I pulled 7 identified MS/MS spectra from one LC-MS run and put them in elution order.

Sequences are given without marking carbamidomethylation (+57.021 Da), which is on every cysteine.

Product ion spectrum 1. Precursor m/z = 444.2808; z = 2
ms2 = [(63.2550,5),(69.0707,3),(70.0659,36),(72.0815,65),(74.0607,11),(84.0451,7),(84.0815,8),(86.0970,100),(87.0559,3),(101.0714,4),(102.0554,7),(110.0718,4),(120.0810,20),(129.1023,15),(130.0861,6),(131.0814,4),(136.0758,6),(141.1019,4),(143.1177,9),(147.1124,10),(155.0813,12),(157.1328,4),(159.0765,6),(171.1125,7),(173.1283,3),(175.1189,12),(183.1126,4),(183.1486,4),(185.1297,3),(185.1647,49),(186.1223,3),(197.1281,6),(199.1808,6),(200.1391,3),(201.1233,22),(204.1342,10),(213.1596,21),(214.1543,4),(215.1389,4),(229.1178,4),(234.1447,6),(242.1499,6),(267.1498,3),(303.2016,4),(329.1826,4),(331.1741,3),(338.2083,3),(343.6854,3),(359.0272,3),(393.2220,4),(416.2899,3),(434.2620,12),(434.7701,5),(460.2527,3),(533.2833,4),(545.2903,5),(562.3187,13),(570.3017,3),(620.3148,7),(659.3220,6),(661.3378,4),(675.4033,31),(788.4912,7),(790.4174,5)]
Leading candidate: VLIQSLSK
Posterior probability: 0.99
Modifications: none
Chemical formula: C40H74N10O12
Precursor mass error: -1.9 ppm
Neutral mass: 886.547 Da
Matched peaks: 72.0815 [immonium V] | 84.0451 [immonium Q-NH3] | 84.0815 [immonium K-NH3] | 86.0970 [immonium L/I] | 101.0714 [immonium Q] | 129.1023 [y1-H2O] | 130.0861 [y1-NH3] | 147.1124 [y1] | 173.1283 [SL-CO internal] | 183.1126 [SL-H2O internal] | 185.1647 [a2] | 201.1233 [SL internal] | 213.1596 [b2] | 214.1543 [IQ-CO internal] | 234.1447 [y2] | 242.1499 [IQ internal] | 329.1826 [IQS internal] | 338.2083 [y6²⁺] | 434.2620 [y4] | 545.2903 [y5-NH3] | 562.3187 [y5] | 675.4033 [y6] | 788.4912 [y7]

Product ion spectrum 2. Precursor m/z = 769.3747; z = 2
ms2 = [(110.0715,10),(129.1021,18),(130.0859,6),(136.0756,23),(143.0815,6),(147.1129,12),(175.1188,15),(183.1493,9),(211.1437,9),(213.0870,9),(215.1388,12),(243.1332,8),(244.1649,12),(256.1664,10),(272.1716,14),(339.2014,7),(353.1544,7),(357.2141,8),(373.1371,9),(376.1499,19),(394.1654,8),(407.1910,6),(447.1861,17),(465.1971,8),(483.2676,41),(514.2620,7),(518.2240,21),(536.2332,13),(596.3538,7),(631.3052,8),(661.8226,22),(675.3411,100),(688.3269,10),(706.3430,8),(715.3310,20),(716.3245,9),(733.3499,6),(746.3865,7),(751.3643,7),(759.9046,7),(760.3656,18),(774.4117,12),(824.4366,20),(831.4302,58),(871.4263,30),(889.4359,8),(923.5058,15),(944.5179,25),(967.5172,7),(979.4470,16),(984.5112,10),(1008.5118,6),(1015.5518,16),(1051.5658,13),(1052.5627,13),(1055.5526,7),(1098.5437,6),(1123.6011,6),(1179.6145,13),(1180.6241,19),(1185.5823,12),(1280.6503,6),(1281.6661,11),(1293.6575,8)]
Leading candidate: NTHSMADSYSLAIK
Posterior probability: 0.90
Modifications: none
Chemical formula: C65H104N18O23S
Precursor mass error: +6.9 ppm
Neutral mass: 1536.735 Da
Matched peaks: 110.0715 [immonium H] | 129.1021 [y1-H2O] | 130.0859 [y1-NH3] | 136.0756 [immonium Y] | 147.1129 [y1] | 353.1544 [b3] | 661.8226 [y12²⁺] | 760.3656 [precursor-H2O²⁺] | 967.5172 [y9] | 1098.5437 [y10] | 1185.5823 [y11]

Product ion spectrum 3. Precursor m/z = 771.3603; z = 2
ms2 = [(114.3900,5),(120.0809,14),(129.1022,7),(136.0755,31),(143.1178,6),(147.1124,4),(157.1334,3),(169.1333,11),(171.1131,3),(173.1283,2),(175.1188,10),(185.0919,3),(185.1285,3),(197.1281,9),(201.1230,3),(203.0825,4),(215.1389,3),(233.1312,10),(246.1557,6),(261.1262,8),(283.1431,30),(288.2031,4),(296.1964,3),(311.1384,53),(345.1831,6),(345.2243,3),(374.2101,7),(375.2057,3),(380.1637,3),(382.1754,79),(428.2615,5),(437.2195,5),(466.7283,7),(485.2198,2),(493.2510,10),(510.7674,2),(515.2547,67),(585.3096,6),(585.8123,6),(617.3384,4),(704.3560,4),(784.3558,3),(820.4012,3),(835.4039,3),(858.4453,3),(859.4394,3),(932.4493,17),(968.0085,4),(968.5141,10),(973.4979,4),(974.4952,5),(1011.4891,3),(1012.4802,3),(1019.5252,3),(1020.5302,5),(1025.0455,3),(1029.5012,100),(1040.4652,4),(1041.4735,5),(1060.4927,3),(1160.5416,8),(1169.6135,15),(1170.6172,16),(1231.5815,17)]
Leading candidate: YFAMPPMSLEEAR
Posterior probability: 0.99
Modifications: none
Chemical formula: C69H104N16O20S2
Precursor mass error: +0.4 ppm
Neutral mass: 1540.706 Da
Matched peaks: 120.0809 [immonium F] | 136.0755 [immonium Y] | 173.1283 [SL-CO internal] | 175.1188 [y1] | 201.1230 [SL internal] | 203.0825 [AM internal] | 246.1557 [y2] | 283.1431 [a2] | 311.1384 [b2] | 382.1754 [b3] | 466.7283 [y8²⁺] | 515.2547 [y9²⁺] | 704.3560 [y6] | 835.4039 [y7] | 932.4493 [y8] | 1011.4891 [y9-H2O] | 1012.4802 [y9-NH3] | 1029.5012 [y9] | 1160.5416 [y10] | 1231.5815 [y11]

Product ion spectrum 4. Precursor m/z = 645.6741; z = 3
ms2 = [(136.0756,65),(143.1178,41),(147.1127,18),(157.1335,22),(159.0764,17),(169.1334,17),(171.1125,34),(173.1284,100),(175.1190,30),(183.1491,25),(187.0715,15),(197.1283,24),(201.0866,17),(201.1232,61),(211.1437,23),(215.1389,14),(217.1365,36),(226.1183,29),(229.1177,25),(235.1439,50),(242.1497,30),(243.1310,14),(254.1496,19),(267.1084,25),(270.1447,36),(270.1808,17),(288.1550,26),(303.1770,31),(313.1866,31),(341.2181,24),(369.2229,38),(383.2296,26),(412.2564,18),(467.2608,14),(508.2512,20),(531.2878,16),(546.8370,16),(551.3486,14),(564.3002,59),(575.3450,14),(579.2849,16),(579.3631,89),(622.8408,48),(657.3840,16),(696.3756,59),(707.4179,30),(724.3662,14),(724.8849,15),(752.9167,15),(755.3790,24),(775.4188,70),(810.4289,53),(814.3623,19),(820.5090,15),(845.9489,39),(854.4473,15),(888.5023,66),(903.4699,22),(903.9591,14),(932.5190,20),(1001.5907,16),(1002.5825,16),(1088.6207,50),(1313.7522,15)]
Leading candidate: MLPQQLQELVSLHDQR
Posterior probability: 0.90
Modifications: none
Chemical formula: C83H139N25O26S
Precursor mass error: -2.0 ppm
Neutral mass: 1934.000 Da
Matched peaks: 175.1190 [y1] | 217.1365 [a2] | 303.1770 [y2] | 564.3002 [y14³⁺] | 724.8849 [y12-NH3²⁺] | 755.3790 [y6] | 845.9489 [y14²⁺] | 854.4473 [y7]

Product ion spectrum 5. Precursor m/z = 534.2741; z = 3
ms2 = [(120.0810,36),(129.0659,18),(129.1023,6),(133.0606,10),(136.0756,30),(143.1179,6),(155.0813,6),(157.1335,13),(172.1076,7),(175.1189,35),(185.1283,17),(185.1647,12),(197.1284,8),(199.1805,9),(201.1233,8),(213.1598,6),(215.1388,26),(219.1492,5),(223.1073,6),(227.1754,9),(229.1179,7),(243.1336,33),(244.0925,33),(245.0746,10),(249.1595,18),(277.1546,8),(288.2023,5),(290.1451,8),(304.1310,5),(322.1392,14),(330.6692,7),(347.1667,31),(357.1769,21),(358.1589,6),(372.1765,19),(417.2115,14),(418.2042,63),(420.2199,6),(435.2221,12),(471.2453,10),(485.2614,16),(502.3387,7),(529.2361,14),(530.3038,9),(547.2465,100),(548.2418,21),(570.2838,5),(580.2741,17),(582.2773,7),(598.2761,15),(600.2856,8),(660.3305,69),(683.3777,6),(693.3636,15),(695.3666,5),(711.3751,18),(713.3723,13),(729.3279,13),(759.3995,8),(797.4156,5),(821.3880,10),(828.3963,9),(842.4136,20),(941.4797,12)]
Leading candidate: LEEILDEVIEAGDR
Posterior probability: 0.99
Modifications: none
Chemical formula: C68H113N17O27
Precursor mass error: +0.8 ppm
Neutral mass: 1599.800 Da
Matched peaks: 129.0659 [AG internal] | 175.1189 [y1] | 185.1647 [VI-CO internal] | 199.1805 [IL-CO internal] | 201.1233 [LD-CO internal] | 213.1598 [VI internal] | 215.1388 [a2] | 227.1754 [IL internal] | 229.1179 [LD internal] | 243.1336 [b2] | 244.0925 [AGD internal] | 245.0746 [DE internal] | 290.1451 [y2] | 330.6692 [y6²⁺] | 347.1667 [y3] | 358.1589 [LDE internal] | 372.1765 [b3] | 418.2042 [y4] | 471.2453 [EILD internal] | 485.2614 [b4] | 529.2361 [y5-H2O] | 547.2465 [y5] | 660.3305 [y6] | 695.3666 [b6-H2O] | 713.3723 [b6] | 759.3995 [y7] | 842.4136 [b7] | 941.4797 [b8]

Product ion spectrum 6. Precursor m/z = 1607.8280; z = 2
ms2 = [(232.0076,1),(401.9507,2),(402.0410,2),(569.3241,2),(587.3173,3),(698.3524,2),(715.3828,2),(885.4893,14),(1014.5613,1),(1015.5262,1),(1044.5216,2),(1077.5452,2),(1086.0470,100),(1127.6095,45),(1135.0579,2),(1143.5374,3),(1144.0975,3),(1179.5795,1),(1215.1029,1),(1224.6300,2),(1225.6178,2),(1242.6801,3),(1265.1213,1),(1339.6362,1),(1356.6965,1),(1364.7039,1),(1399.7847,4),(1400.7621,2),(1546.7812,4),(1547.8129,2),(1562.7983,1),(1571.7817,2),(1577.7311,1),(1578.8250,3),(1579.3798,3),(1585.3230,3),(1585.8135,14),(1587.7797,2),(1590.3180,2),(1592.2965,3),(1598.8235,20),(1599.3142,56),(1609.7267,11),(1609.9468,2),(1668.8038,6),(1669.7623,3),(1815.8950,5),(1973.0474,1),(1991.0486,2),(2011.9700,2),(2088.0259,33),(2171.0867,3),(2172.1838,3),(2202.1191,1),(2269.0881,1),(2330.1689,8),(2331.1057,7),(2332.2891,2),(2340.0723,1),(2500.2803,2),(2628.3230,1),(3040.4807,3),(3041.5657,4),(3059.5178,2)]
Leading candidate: SVVTTVVTAADAAGRFPSQNDLEAVQGNIQR
Posterior probability: 0.90
Modifications: none
Chemical formula: C136H224N42O48
Precursor mass error: +1.1 ppm
Neutral mass: 3213.641 Da
Matched peaks: 569.3241 [b6-H2O] | 587.3173 [y5] | 698.3524 [y6-NH3] | 715.3828 [y6] | 885.4893 [y8] | 1044.5216 [b21²⁺] | 1077.5452 [y20-NH3²⁺] | 1086.0470 [y20²⁺] | 1127.6095 [y10] | 1135.0579 [y21-NH3²⁺] | 1224.6300 [y11-H2O] | 1225.6178 [b14-H2O] | 1265.1213 [y24²⁺] | 1339.6362 [y12-NH3] | 1356.6965 [y12] | 1571.7817 [y14] | 1598.8235 [precursor-H2O²⁺] | 1599.3142 [precursor-NH3²⁺] | 1668.8038 [y15] | 1815.8950 [y16] | 2011.9700 [y18-NH3] | 2088.0259 [b21] | 2171.0867 [y20] | 2269.0881 [y21-NH3] | 2330.1689 [b23] | 2500.2803 [b25] | 2628.3230 [b26] | 3040.4807 [b30]

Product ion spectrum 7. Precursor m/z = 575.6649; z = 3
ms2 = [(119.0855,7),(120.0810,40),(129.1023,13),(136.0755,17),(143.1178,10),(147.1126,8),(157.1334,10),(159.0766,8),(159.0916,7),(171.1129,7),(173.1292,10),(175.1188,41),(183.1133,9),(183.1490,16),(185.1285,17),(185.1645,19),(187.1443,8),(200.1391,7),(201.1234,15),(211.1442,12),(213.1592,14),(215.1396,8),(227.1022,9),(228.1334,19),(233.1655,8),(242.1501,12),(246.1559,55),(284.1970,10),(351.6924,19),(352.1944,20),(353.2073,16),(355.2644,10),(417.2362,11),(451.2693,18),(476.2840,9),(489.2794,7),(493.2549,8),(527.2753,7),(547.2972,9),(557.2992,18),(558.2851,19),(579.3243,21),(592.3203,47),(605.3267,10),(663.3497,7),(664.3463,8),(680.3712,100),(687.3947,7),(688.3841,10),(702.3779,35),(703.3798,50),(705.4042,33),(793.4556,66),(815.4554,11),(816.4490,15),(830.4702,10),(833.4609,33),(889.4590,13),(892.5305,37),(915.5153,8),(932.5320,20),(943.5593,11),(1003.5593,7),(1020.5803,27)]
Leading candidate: QHLNVLQVITQYLR
Posterior probability: 0.98
Modifications: none
Chemical formula: C78H129N23O21
Precursor mass error: -0.3 ppm
Neutral mass: 1723.973 Da
Matched peaks: 136.0755 [immonium Y] | 175.1188 [y1] | 185.1645 [VL-CO internal] | 187.1443 [IT-CO internal] | 200.1391 [LN-CO internal] | 213.1592 [VL internal] | 215.1396 [IT internal] | 228.1334 [LN internal] | 242.1501 [LQ internal] | 353.2073 [b6²⁺] | 417.2362 [b7²⁺] | 451.2693 [y3] | 493.2549 [b4] | 579.3243 [y4] | 592.3203 [b5] | 663.3497 [y5-NH3] | 680.3712 [y5] | 687.3947 [b6-H2O] | 688.3841 [b6-NH3] | 705.4042 [b6] | 793.4556 [y6] | 815.4554 [b7-H2O] | 833.4609 [b7] | 892.5305 [y7] | 915.5153 [b8-NH3] | 932.5320 [b8] | 1003.5593 [y8-NH3] | 1020.5803 [y8]

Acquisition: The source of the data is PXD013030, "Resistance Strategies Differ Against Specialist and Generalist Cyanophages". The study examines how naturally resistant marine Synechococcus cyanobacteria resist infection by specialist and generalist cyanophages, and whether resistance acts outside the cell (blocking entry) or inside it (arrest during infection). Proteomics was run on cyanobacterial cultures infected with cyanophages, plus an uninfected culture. Recorded for this sample: organism: Synechococcus; treatment: cyanophage infection. Proteolytic enzyme: trypsin. Recorded with HCD fragmentation (instrument: Q Exactive).